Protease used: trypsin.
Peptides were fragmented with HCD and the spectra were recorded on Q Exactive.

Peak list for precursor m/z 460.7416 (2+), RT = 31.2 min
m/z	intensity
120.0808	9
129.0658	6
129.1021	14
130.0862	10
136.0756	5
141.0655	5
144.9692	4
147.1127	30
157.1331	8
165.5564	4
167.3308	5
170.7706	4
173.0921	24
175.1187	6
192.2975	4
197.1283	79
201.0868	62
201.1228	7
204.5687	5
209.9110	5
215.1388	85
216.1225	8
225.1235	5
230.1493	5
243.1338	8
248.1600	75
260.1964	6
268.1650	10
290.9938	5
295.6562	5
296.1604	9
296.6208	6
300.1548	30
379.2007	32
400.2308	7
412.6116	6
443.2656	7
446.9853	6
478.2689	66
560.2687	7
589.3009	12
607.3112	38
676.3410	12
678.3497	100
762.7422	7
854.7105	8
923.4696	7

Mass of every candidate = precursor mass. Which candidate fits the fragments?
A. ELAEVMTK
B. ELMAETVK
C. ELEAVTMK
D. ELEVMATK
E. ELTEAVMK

A = ELAEVMTK.

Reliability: 0.99
Marked peaks: 147.11 y1 +K; 248.16 y2 +T; 379.20 y3 +M; 478.27 y4 +V; 607.31 y5 +E; 678.35 y6 +A; 243.13 b2 +EL; 129.10 y1-H2O; 130.09 y1-NH3; 230.15 y2-H2O; 589.30 y5-H2O; 225.12 b2-H2O; 296.16 b3-H2O; 215.14 a2; 173.09 int AE-CO; 201.09 int AE; 300.15 int AEV